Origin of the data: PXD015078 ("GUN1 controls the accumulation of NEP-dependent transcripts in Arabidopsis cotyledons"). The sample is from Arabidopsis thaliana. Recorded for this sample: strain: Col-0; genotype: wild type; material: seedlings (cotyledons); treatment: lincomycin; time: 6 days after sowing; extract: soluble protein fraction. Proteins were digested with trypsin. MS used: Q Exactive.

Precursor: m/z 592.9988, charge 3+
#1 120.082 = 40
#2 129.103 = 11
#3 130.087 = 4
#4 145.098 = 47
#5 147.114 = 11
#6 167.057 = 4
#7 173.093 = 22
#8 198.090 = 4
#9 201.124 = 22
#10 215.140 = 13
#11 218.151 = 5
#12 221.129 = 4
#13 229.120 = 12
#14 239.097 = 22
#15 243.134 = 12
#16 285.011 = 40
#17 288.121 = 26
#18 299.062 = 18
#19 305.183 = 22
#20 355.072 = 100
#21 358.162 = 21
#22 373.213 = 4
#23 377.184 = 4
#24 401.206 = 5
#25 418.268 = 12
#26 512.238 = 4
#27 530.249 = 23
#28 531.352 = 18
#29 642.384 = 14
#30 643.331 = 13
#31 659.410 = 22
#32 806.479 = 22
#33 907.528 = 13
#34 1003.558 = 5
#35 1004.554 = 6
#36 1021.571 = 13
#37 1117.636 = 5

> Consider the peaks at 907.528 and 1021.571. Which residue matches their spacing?
Taking the difference yields 114.043, in agreement with asparagine (N), residue mass 114.043.

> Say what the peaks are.
147.114 → y1 +K
218.151 → y2 +A
305.183 → y3 +S
418.268 → y4 +L
531.352 → y5 +L
659.410 → y6 +Q
806.479 → y7 +F
907.528 → y8 +T
1021.571 → y9 +N
173.093 → b2 +TA
288.121 → b3 +D
401.206 → b4 +I
530.249 → b5 +E
643.331 → b6 +I
129.103 → y1-H2O
130.087 → y1-NH3
201.124 → y2-NH3
642.384 → y6-NH3
1003.558 → y9-H2O
1004.554 → y9-NH3
1117.636 → y10-NH3
512.238 → b5-H2O
145.098 → a2
215.140 → internal IE-CO
229.120 → internal DI
243.134 → internal IE
358.162 → internal DIE
377.184 → internal TFQ
120.082 → immonium F

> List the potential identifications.
TADIEILNTFQLLSAK
Reliability: very high

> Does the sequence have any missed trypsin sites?
Count: 0.